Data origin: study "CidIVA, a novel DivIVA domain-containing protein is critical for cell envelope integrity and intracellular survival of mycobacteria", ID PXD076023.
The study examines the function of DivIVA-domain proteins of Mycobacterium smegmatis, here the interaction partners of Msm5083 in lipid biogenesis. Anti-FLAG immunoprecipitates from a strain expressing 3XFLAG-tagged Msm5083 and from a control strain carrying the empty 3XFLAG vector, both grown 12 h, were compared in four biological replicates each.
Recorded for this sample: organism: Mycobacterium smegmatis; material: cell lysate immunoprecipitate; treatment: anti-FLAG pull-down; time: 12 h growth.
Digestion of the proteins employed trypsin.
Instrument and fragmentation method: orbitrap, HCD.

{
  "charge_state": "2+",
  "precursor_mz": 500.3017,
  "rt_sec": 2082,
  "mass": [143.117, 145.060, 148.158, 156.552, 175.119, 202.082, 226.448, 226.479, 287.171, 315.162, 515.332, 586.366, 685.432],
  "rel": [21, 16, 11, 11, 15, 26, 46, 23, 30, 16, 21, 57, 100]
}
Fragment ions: y1 (175.119) | y4 (515.332) | y5 (586.366) | y6 (685.432) | b2 (145.060) | b3 (202.082) | b4 (315.162) | a4 (287.171)
Candidate peptides:
  SGGIVAINLR, 0.99
Molecular formula: C43H78N14O13 | Calculated mass: 998.5873 Da | Intensity explained: 72% | Measured neutral mass: 998.589 Da | Residues whose order the peaks leave open: S1-G2, I7-L9